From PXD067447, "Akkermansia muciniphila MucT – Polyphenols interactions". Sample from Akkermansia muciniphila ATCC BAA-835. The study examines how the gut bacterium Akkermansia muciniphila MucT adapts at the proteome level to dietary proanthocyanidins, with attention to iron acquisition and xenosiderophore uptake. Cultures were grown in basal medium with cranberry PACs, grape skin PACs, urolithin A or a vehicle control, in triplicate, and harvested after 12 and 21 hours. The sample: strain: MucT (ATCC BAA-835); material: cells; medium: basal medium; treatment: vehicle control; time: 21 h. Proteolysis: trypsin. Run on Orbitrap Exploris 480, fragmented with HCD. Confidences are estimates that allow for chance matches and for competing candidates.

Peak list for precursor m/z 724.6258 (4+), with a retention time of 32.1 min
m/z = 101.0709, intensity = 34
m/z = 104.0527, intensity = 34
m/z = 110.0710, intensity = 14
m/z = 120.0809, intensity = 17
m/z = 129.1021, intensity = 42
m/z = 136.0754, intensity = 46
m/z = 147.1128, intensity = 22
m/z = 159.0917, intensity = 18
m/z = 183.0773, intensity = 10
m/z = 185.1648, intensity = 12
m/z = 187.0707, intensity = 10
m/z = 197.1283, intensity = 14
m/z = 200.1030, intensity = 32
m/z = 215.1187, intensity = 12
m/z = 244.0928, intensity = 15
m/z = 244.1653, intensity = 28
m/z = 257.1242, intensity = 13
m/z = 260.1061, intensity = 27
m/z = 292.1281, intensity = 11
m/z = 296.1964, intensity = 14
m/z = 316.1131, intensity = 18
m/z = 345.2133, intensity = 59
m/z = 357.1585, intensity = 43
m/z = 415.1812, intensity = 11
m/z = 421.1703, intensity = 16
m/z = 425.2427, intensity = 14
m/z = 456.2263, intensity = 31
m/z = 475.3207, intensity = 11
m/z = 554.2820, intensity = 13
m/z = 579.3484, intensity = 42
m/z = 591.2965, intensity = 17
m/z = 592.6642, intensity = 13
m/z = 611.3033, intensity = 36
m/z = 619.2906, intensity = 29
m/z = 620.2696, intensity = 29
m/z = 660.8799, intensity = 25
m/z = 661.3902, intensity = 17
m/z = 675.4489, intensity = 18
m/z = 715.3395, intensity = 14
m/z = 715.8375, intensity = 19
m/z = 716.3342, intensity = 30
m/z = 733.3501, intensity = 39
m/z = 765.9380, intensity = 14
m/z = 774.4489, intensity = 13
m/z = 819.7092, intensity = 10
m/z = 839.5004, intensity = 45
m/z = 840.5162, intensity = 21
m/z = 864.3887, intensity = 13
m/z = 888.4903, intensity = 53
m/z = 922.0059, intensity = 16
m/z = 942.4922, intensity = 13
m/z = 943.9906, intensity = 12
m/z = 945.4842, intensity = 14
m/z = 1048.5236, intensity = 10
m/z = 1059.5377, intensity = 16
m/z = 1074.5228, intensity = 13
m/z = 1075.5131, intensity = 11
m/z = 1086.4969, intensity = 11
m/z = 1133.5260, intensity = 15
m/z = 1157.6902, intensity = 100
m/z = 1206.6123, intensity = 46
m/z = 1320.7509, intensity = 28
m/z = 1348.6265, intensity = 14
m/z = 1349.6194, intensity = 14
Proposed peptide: AQYQEIMQQPMQVYPGSQLTVSKIK (confidence 90%)
Calculated monoisotopic mass: 2894.4670 Da
Cleavages seen: 11 of 24
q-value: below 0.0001
Source protein: Sodium ion-translocating decarboxylase, beta subunit (Amuc_0204, B2UM99)
Protein positions: 118-142
Species: Akkermansia muciniphila
Residues the ladder does not order: A1-Q2, Y3-E5, P10-M11, Q12-V13, P15-L19, T20-V21, S22-I24
What each peak is:
147.1128	y1
475.3207	y4
675.4489	y6
1157.6902	y11
579.3484	y11++
1320.7509	y12
660.8799	y12++
774.4489	y14++
888.4903	y16++
592.6642	y16+++
200.1030	b2
620.2696	b5
733.3501	b6
864.3887	b7
129.1021	y1-H2O
765.9380	y14-NH3++
183.0773	b2-NH3
715.3395	b6-H2O
716.3342	b6-NH3
257.1242	int QQ
260.1061	int MQ
292.1281	int QY
357.1585	int QPM
421.1703	int YQE
456.2263	int PMQV
619.2906	int PMQVY
101.0709	Imm-Q
104.0527	Imm-M
136.0754	Imm-Y